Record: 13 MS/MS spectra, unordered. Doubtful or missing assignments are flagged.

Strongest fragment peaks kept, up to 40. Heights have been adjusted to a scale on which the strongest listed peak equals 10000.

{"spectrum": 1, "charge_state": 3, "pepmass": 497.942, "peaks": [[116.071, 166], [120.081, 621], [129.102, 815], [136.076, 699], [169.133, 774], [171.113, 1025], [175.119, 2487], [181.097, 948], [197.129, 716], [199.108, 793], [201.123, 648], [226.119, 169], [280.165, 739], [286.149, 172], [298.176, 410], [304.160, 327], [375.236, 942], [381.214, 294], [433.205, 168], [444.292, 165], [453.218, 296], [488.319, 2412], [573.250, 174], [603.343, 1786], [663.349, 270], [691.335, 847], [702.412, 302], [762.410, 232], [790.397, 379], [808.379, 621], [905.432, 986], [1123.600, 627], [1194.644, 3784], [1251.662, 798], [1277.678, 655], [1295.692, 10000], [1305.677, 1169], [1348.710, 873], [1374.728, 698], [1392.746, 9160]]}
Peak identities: none made
Match: unassigned

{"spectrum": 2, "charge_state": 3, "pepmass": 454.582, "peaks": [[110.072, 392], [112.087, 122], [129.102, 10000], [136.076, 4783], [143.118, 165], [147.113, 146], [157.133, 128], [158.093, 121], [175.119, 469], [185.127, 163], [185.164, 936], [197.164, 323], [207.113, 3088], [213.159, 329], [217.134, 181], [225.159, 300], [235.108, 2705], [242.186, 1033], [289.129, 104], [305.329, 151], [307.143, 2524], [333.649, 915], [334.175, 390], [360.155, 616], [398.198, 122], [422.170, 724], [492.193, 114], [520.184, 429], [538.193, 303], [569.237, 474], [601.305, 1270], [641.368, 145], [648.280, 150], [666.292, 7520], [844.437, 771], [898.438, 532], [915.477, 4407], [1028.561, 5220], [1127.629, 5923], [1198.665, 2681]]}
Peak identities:
112.087 immonium R-NH3
136.076 immonium Y
157.133 internal IA-CO
158.093 y1-NH3
175.119 y1
185.127 internal IA
185.164 internal VI-CO
207.113 a2
213.159 internal VI
235.108 b2
334.175 b3
601.305 y6
844.437 y8
915.477 y9
1028.561 y10
1127.629 y11
1198.665 y12
Match: YAVIASRPGQSGR, probability 99%

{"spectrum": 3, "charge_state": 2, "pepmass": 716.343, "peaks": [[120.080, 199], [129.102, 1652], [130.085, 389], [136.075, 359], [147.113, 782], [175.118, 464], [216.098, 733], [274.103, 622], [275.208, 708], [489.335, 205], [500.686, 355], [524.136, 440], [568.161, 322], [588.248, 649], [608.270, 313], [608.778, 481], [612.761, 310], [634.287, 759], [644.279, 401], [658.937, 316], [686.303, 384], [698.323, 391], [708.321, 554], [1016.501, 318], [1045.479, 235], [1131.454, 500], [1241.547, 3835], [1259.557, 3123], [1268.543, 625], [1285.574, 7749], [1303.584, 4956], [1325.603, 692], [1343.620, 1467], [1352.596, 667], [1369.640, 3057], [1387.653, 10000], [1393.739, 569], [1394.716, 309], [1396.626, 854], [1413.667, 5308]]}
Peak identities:
120.080 immonium F
129.102 y1-H2O
130.085 y1-NH3
147.113 y1
216.098 b2
275.208 y2
489.335 y4
634.287 b11-H2O++
1016.501 y8
1268.543 b11-NH3
1285.574 b11
Match: TNAENEFVTIKK, carrying a calcium ion in place of two protons (+37.947 Da) at an undetermined site, probability 35% / something unlisted, probability 65%

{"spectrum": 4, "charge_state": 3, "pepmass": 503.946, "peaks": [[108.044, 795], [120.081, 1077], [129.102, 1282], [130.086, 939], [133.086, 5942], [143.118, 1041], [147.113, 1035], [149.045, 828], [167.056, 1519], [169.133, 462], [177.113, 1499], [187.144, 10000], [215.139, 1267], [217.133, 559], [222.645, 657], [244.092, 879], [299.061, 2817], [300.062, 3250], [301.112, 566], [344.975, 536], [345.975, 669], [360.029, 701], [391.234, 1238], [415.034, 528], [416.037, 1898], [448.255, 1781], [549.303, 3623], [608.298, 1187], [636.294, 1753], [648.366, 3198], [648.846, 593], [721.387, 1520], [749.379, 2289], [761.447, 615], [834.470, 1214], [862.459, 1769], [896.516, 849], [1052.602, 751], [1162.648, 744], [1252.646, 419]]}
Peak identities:
120.081 immonium F
129.102 y1-H2O
130.086 y1-NH3
147.113 y1
187.144 a2
215.139 b2
391.234 y3
448.255 y4
549.303 y5
608.298 a6
636.294 b6
648.366 y6
721.387 a7
749.379 b7
761.447 y7
834.470 a8
862.459 b8
Match: TLDQGVLLVTGPFK with a sodium ion in place of a proton (+21.982 Da); the site is not settled, probability 90%

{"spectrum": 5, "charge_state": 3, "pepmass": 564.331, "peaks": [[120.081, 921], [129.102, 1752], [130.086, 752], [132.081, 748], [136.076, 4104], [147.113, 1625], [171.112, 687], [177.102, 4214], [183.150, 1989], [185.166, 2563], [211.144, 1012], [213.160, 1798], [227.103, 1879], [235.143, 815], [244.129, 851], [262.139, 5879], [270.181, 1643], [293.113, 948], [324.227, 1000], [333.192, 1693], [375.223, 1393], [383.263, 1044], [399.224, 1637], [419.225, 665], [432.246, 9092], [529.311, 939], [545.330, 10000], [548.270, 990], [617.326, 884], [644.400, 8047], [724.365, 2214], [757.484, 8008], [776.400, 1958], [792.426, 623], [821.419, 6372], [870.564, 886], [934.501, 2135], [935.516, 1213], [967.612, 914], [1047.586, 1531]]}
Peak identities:
120.081 immonium F
129.102 y1-H2O
130.086 y1-NH3
136.076 immonium Y
147.113 y1
171.112 internal LG
177.102 a1
183.150 internal PL-CO
185.166 internal LV-CO
211.144 internal PL
213.160 internal LV
227.103 internal EP
244.129 y2-H2O
262.139 y2
270.181 internal VLG
293.113 internal YE
324.227 internal PLL
333.192 b2
375.223 y3
383.263 internal LVLG
399.224 internal LGLD
432.246 y4
545.330 y5
644.400 y6
724.365 b5
757.484 y7
821.419 b6
870.564 y8
934.501 b7
967.612 y9
1047.586 b8
Match: [+57.0215]-FKVYEPLLVLGLDK, probability 50% / FK[+57.0215]VYEPLLVLGLDK, probability 20% / something unlisted, probability 30%
Too few site-determining ions to place the modification firmly.

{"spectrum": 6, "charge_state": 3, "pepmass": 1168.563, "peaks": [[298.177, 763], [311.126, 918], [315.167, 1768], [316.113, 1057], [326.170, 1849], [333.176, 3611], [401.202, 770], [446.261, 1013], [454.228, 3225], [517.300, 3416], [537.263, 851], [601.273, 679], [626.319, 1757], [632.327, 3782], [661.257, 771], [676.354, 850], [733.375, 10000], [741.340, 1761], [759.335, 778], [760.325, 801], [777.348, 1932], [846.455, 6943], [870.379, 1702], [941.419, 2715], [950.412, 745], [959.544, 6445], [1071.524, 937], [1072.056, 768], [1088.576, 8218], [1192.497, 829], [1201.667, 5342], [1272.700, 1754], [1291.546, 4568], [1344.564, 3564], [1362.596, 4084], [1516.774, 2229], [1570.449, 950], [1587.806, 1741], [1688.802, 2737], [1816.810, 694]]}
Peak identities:
315.167 y2-H2O
316.113 internal ADE
326.170 internal PDI
333.176 y2
401.202 internal ITDA
446.261 y3
454.228 internal PDIQ
517.300 y4
626.319 internal PDIQTA
632.327 y5
661.257 b7-NH3
733.375 y6
759.335 b8-H2O
760.325 b8-NH3
777.348 b8
846.455 y7
959.544 y8
1071.524 y19++
1088.576 y9
1192.497 b13
1201.667 y10
1272.700 y11
1291.546 b14
1344.564 b15-H2O
1362.596 b15
1516.774 y13
1587.806 y14
Match: YGQSAGNVGDEGGVAPDIQTADEALELITDAIE[+57.0215]K, probability 35% / something unlisted, probability 65%

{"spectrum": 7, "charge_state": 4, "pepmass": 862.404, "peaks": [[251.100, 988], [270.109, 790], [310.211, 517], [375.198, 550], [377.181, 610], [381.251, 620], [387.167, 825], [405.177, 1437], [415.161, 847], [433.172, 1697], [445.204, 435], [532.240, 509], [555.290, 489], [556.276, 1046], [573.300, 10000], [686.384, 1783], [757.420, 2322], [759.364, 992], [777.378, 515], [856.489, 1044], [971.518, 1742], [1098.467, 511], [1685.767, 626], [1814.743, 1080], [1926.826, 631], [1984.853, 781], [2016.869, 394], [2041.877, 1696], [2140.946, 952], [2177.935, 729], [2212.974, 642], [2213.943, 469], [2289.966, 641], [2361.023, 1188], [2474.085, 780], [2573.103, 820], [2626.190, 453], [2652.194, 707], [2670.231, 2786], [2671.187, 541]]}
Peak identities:
270.109 b3-H2O
310.211 internal IPV
375.198 y3
377.181 internal YVN
381.251 internal PVIA
433.172 b4-H2O
532.240 b5-H2O
555.290 y5-H2O
556.276 y5-NH3
573.300 y5
686.384 y6
757.420 y7
759.364 b7-H2O
777.378 b7
856.489 y8
971.518 y9
2016.869 y18
2213.943 b20
2289.966 y20
2361.023 y21
2474.085 y22
2573.103 b23-H2O
2670.231 y24
Match: EASYVNIPVIALC[+57.0215]DTDSPTEYVDVAIPTNNK and a calcium ion in place of two protons (+37.947 Da), position not fixed by the fragments, probability 40% / something unlisted, probability 60%

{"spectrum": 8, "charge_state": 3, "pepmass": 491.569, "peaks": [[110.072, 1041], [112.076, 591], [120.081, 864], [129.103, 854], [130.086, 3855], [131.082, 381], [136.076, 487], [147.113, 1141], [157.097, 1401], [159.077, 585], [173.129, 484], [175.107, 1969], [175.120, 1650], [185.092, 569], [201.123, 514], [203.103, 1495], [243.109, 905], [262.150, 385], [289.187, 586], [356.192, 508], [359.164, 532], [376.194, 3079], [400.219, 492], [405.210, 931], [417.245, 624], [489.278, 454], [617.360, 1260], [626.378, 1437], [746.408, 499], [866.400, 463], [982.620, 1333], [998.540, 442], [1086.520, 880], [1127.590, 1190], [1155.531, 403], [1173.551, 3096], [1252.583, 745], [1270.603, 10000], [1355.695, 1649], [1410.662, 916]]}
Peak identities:
120.081 immonium F
173.129 internal SI-CO
175.107 a2
175.120 y1
185.092 b2-H2O
201.123 internal SI
203.103 b2
405.210 y3
1086.520 y9
1155.531 y10-H2O
1173.551 y10
1270.603 y11
Match: TTPSIVAFNDTER with a sodium ion in place of a proton (+21.982 Da) (unlocalised), probability 40% / something unlisted, probability 60%

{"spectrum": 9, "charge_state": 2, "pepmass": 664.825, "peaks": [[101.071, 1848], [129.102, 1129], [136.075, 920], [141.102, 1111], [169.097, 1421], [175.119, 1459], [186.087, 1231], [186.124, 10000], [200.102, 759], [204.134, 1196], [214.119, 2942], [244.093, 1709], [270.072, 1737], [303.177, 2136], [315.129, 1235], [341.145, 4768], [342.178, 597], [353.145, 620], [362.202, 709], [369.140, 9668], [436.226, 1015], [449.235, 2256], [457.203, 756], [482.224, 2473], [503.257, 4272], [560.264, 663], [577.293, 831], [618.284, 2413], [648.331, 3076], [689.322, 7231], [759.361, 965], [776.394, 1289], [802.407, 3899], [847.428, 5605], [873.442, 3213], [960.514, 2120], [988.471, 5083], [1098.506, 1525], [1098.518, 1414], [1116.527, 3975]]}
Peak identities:
101.071 immonium Q
129.102 y1-H2O
186.124 y2-H2O
204.134 y2
270.072 b3
341.145 a4
362.202 y4
369.140 b4
449.235 y5
482.224 b5
560.264 y6-NH3
577.293 y6
648.331 y7
759.361 y8-NH3
776.394 y8
847.428 y9
960.514 y10
Match: GN[-17.0265]DVIAQAQSGTGK, probability 70% / something unlisted, probability 30%

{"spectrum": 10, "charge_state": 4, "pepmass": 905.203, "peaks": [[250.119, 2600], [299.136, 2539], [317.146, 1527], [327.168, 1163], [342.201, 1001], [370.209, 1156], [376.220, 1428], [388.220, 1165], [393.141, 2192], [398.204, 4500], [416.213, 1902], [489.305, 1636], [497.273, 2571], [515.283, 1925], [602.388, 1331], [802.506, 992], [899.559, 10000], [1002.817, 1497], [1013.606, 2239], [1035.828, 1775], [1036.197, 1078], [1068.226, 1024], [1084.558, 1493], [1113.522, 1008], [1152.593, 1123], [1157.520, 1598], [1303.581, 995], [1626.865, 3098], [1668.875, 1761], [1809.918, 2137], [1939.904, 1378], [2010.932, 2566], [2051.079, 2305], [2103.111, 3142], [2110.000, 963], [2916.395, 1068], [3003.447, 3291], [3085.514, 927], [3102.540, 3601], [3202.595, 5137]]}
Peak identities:
299.136 b4-H2O
317.146 b4
376.220 y4
388.220 a5
398.204 b5-H2O
416.213 b5
489.305 y5
497.273 b6-H2O
515.283 b6
602.388 y6
802.506 y8
899.559 y9
1013.606 y10
1626.865 y16
2103.111 y20
3085.514 y30-H2O
3202.595 y31
Match: ASGTVVVSDSGDFASIGQYKPQDATTNPSLILAASK plus a sodium ion in place of a proton (+21.982 Da), site not determined, probability 40% / something unlisted, probability 60%

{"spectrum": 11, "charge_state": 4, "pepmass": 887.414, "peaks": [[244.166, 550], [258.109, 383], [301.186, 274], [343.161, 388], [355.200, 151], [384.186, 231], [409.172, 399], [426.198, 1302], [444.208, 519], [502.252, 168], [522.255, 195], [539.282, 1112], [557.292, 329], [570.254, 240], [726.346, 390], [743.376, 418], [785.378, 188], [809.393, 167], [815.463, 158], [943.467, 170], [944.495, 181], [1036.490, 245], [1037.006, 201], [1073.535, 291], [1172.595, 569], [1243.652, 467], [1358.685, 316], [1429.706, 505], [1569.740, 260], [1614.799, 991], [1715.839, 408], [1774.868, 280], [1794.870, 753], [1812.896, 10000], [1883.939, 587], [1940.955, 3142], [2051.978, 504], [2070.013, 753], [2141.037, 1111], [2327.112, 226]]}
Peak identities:
244.166 y2
258.109 internal GEA
343.161 b3
355.200 y3-H2O
384.186 internal PTGQ
426.198 b4-H2O
444.208 b4
502.252 y4
539.282 b5-H2O
557.292 b5
570.254 internal PTGQAD
726.346 b6-NH3
743.376 b6
815.463 y6
944.495 y7
1073.535 y8
1172.595 y9
1243.652 y10
1358.685 y11
1429.706 y12
1614.799 y14
1715.839 y15
1794.870 y16-H2O
1812.896 y16
1883.939 y17
1940.955 y18
2051.978 y19-H2O
2070.013 y19
2141.037 y20
2327.112 y22
Match: DNLTLWTSSDSGEAEGAPTGQADAVEEK[+57.0215]KEEPK, probability 35% / DNLTLWTSSDSGEAEGAPTGQADAVEEKK[+57.0215]EEPK, probability 35% / something unlisted, probability 30%
Too few site-determining ions to place the modification firmly.

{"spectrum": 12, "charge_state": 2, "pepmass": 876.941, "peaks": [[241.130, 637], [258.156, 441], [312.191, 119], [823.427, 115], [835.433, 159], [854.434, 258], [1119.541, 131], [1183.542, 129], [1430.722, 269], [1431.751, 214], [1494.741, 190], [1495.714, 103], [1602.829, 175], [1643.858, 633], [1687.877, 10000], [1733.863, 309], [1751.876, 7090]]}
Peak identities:
241.130 b2-NH3
258.156 b2
1119.541 y10-CH4SO
1183.542 y10
1430.722 y13-CH4SO
1494.741 y13
1751.876 precursor
Match: TRPLTPSEYIQM[+15.9949]SGR with an M+1 precursor, probability 55% / something unlisted, probability 45%

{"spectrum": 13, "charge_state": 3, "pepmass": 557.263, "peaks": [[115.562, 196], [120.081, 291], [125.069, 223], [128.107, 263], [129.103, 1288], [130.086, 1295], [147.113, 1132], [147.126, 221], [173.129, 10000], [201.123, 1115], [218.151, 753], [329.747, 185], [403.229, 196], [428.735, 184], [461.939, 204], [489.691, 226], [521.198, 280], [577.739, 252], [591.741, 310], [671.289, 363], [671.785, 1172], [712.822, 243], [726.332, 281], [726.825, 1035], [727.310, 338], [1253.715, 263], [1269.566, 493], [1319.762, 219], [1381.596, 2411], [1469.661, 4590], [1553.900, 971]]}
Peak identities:
129.103 y1-H2O
130.086 y1-NH3
147.113 y1
173.129 a2
201.123 b2
218.151 y2
403.229 y4
726.332 y13-H2O++
726.825 y13-NH3++
1381.596 b12
1469.661 y13
Match: SIAEC[+57.0215]LAEELINAAK with a calcium ion in place of two protons (+37.947 Da); the site is not settled, probability 40% / something unlisted, probability 60%

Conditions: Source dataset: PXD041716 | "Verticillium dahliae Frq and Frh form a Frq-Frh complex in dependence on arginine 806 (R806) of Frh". organism=Verticillium dahliae JR2. Protease used: trypsin. The mass spectrometer used for acquisition was Q Exactive HF. Note that fragments of known charge are reported as if singly charged.